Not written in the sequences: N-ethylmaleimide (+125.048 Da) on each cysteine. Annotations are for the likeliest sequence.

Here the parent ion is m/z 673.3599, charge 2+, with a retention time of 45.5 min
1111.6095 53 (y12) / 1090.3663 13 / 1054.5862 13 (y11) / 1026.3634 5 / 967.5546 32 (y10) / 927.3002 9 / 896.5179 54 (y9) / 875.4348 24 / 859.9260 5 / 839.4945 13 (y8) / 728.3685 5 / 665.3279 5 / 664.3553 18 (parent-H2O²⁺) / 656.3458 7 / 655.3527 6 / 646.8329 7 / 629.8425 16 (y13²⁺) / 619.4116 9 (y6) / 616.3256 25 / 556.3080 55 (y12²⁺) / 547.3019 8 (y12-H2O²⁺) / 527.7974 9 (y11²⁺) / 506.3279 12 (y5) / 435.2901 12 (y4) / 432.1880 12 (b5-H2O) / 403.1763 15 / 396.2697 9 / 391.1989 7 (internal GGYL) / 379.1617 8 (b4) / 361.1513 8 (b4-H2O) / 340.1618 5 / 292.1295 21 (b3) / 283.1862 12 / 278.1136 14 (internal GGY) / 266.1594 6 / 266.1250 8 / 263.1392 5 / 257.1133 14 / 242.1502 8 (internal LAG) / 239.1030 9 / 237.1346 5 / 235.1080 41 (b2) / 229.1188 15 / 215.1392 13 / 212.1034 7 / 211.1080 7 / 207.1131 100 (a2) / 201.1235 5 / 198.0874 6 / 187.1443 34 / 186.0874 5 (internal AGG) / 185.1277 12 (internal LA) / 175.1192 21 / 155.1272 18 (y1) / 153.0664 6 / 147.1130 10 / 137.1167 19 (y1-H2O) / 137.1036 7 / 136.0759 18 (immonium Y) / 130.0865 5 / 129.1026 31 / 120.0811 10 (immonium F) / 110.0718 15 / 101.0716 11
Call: SFGSAGGYLAGSK(+8)K(+8)
Certainty: 0.99
Chemical formula: C47[13C]12H92N12[15N]4O19
Calculated monoisotopic mass: 1344.7009 Da
Mass error: +3.3 ppm
Explained intensity: 61%
Bond coverage: 10 of 13
Species: Drosophila melanogaster
Neutral mass: 1344.705 Da

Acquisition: In terms of species, the sample is from Drosophila melanogaster. Peptides were produced with trypsin as the protease. Instrument used: Q Exactive Plus. Fragmentation used: HCD.